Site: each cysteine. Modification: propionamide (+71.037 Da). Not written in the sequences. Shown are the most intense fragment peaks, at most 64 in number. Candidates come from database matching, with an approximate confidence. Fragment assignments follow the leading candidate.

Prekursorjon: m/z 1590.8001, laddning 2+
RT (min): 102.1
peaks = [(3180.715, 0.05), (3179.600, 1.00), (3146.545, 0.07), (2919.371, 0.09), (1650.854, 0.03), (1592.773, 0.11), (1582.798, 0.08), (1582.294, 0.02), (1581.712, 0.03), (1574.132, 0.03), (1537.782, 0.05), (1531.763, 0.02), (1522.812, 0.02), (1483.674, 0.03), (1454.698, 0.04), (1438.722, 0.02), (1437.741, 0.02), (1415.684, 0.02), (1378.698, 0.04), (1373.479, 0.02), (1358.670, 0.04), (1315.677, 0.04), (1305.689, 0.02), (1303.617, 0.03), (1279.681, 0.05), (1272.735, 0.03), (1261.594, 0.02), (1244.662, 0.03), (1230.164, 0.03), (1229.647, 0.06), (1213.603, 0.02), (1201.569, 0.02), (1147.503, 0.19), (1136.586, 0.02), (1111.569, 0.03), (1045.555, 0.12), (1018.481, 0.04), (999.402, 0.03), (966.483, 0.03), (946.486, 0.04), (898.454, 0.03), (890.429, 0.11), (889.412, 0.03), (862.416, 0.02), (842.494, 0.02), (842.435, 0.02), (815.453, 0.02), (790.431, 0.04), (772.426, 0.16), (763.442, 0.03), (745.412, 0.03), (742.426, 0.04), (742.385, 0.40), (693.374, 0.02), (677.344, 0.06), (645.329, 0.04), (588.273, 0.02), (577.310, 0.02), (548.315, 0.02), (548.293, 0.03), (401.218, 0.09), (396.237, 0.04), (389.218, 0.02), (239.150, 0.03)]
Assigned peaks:
742.385 y6
1147.503 y9
772.426 b7-H2O
1045.555 b10-H2O
401.218 y3
1582.798 prec-NH3^2 isotope
677.344 b6
1018.481 y8
946.486 b9-H2O
645.329 y5
790.431 b7
889.412 y7
548.293 y4
1582.294 prec-NH3^2
1531.763 y13
Call: AVEYLTLSSVASTDVLATVLEEM[Oxidation]PPFPER (highly likely)
Mods: oxidation on M23 | Formula: C142H226N32O48S | Calculated mass: 3179.5948 Da | Mass error: -2.9 ppm | Intensity explained: 33% | Backbone bonds with an ion: 10 of 28 | Precursor neutral mass: 3179.586 Da | Order taken from the database: A1-T6, S8-L16, A17-L20, P27-R29

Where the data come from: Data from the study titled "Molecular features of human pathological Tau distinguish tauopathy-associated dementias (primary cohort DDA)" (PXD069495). The specimen is from Homo sapiens. Experimental condition: material: cerebral cortex; clinical group: chronic traumatic encephalopathy; extract: sarkosyl-insoluble fraction. Digestion was done with trypsin. The mass spectrometer was timsTOF Pro.